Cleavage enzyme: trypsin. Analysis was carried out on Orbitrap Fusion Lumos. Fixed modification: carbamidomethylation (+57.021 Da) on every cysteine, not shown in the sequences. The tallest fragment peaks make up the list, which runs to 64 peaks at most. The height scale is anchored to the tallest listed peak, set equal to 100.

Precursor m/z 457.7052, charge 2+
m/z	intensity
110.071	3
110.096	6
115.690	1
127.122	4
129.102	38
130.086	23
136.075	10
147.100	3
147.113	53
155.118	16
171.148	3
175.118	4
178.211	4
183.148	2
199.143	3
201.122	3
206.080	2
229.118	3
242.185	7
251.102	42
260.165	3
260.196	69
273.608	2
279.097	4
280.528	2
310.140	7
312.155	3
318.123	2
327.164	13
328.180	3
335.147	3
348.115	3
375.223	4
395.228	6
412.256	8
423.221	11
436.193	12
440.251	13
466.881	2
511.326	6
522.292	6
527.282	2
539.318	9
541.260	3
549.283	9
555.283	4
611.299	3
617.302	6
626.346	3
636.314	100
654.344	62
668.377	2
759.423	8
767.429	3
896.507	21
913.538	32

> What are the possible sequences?
1) DYSLTCR [98%]

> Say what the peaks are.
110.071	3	?
110.096	6	?
115.690	1	?
127.122	4	?
129.102	38	?
130.086	23	?
136.075	10	Imm-Y
147.100	3	?
147.113	53	?
155.118	16	?
171.148	3	?
175.118	4	y1
178.211	4	?
183.148	2	?
199.143	3	?
201.122	3	?
206.080	2	?
229.118	3	?
242.185	7	?
251.102	42	a2
260.165	3	?
260.196	69	?
273.608	2	?
279.097	4	b2
280.528	2	?
310.140	7	?
312.155	3	?
318.123	2	y2-NH3
327.164	13	?
328.180	3	?
335.147	3	y2
348.115	3	b3-H2O
375.223	4	?
395.228	6	?
412.256	8	?
423.221	11	?
436.193	12	y3
440.251	13	?
466.881	2	?
511.326	6	?
522.292	6	?
527.282	2	?
539.318	9	?
541.260	3	?
549.283	9	y4
555.283	4	?
611.299	3	?
617.302	6	?
626.346	3	?
636.314	100	y5
654.344	62	?
668.377	2	?
759.423	8	?
767.429	3	?
896.507	21	?
913.538	32	?

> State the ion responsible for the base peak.
m/z 636.314 is identified as y5, representing the last 5 residues (SLTCR), charge 1+.

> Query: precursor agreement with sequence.
Error in ppm: -0.6 (calculated m/z 457.7055).

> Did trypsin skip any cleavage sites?
The peptide contains none.